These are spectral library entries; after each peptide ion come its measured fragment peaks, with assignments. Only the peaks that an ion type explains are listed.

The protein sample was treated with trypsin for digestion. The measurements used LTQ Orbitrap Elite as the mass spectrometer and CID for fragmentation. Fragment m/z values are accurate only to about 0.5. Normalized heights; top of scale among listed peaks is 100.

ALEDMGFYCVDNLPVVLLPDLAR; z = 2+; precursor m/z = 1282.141
571.3;47 y5
684.4;47 y6
685.5;13 y6 iso1
797.5;34 y7
798.6;13 y7 iso1
896.7;34 y8
897.7;14 y8 iso1
927.5;9 b8
1030.6;10 b9
1092.8;100 y10
1093.7;70 y10 iso1
1205.7;16 y11
1244.5;19 b11
1319.9;15 y12
1434.9;24 y13
1435.9;17 y13 iso1
1471.7;41 b13
1472.8;41 b13 iso1
1534.0;13 y14
1637.0;23 y15
1638.0;14 y15 iso1
1766.9;15 b16
1768.0;11 b16 iso1
1800.1;11 y16
1879.9;18 b17
1881.1;10 b17 iso1
1993.0;15 b18
1994.1;13 b18 iso1
How sure: 0.90